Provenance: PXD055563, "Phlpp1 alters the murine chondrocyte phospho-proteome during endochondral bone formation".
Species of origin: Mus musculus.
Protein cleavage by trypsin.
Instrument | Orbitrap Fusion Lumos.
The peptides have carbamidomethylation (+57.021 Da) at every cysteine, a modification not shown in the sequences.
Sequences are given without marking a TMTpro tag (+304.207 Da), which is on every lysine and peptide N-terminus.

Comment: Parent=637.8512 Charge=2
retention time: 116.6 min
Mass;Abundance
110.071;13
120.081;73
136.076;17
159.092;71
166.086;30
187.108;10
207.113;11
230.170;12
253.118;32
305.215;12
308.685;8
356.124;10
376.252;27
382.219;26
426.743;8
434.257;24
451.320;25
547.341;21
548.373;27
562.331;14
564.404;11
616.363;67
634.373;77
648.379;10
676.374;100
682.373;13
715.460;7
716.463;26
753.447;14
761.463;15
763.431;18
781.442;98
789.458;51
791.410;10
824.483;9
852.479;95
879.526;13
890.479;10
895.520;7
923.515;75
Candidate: ELSFAAVSF
Posterior probability: 99%
Formula: C54[13C]7H92N10[15N]2O17
Bond coverage: 8 of 8
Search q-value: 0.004
From protein: Fatty acid synthase (Fasn, P19096)
Organism: Mus musculus
Neutral mass: 1273.688 Da
Specificity: one end was not made by the enzyme
Order not fixed by the main ion series: none
Identified fragments: {"120.081": "imm. F", "166.086": "y1", "187.108": "internal VS", "253.118": "y2", "305.215": "cleaved tag", "434.257": "b1", "547.341": "b2", "616.363": "b3-18", "634.373": "b3", "753.447": "a4", "763.431": "b4-18", "781.442": "b4", "824.483": "a5", "852.479": "b5", "895.520": "a6", "923.515": "b6"}